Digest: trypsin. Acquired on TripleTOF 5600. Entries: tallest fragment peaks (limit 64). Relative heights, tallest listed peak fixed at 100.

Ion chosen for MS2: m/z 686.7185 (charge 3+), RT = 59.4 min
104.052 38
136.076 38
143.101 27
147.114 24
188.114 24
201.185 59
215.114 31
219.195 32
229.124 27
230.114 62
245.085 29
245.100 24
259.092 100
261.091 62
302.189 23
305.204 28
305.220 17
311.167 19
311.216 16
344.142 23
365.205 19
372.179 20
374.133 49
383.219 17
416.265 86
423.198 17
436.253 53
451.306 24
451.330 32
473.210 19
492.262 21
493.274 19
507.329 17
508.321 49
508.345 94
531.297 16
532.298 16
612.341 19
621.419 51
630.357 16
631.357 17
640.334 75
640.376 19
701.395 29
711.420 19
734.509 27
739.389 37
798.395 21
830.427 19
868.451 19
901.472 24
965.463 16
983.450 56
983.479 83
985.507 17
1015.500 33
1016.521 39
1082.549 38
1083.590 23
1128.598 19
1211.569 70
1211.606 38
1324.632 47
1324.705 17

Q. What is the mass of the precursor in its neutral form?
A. 2057.134 Da, the result of (m/z minus 1.00728) times 3.

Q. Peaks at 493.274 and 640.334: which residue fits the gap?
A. gap=147.060; residue=phenylalanine (F); residue mass=147.068

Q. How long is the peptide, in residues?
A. 13 residues.

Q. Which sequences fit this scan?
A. [iTRAQ8plex]-MGFVEDVELILGK[iTRAQ8plex] (99%)

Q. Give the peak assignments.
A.
ion	m/z
Imm-M	104.052
y3++	311.216
b1	436.253
b2	493.274
y2	508.345
a3	612.341
y3	621.419
b3	640.334
y4	734.509
b5	868.451
b6-H2O	965.463
b6	983.479
b7	1082.549
b8	1211.606

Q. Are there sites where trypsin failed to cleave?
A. Missed cleavages: none.

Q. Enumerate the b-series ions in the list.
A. b1, b2, b3, b5, b6, b7 and b8.

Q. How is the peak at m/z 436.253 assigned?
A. m/z 436.253 is assigned as b1, that is, the first residue (M), charge 1+.

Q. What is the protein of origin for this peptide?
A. DEAD-box ATP-dependent RNA helicase 7 (Ahy_A05g023890, A0A445D5G6), residues 288 to 300; it is shared, with other genes numbering 5.